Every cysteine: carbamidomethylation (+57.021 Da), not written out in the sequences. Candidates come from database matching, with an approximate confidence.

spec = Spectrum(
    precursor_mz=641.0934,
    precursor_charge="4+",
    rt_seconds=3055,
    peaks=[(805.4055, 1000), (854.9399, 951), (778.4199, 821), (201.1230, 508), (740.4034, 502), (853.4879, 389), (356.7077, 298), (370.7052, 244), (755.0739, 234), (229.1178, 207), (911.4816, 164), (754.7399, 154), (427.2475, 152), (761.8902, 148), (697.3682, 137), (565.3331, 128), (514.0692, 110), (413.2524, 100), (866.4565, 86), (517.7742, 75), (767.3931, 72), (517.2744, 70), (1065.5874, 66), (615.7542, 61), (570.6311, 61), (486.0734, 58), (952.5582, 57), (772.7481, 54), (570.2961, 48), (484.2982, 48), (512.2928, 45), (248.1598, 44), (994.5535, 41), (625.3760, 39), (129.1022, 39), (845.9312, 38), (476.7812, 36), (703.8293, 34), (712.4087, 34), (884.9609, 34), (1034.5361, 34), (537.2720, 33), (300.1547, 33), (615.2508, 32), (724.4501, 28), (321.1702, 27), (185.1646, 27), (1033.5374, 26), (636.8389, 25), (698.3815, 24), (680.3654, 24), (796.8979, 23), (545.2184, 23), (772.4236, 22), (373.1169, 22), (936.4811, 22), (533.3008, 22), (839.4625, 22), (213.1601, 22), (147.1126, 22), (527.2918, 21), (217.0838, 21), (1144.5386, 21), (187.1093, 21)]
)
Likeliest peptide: DLAARNVLVSEDNVAKVSDFGLTK - secure
Modified residues: none | Precursor error: -2.0 ppm | Protein: Tyrosine-protein kinase CSK (CSK, P41240) | Position in protein: 314-337 | Neutral mass: 2560.344 Da | Order not fixed by the main ion series: D1-L2, A4-R5, D12-V14, F20-L22
Fragment matches: 129.1022 y1-H2O, 147.1126 y1, 185.1646 internal VL-CO, 187.1093 internal VS, 201.1230 a2, 213.1601 internal VL, 229.1178 b2, 248.1598 y2, 300.1547 b3, 321.1702 b6++, 370.7052 b7++, 413.2524 internal NVAK, 427.2475 b8++, 476.7812 b9++, 527.2918 b5, 533.3008 y10++, 537.2720 y15+++, 565.3331 y5, 570.2961 y16+++, 570.6311 y16+++ 13C, 636.8389 p-NH3++++, 680.3654 y6, 697.3682 y13++, 712.4087 a7, 740.4034 b7, 754.7399 y21+++, 755.0739 y21+++ 13C, 761.8902 y14++, 767.3931 y7, 778.4199 y22+++, 796.8979 y15-NH3++, 805.4055 y15++, 845.9312 y16-H2O++, 853.4879 b8, 854.9399 y16++, 866.4565 y8, 911.4816 y17++, 952.5582 b9, 994.5535 y9, 1065.5874 y10

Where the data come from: Biological source: Homo sapiens. Proteolysis was carried out with trypsin. The fragmentation method was HCD.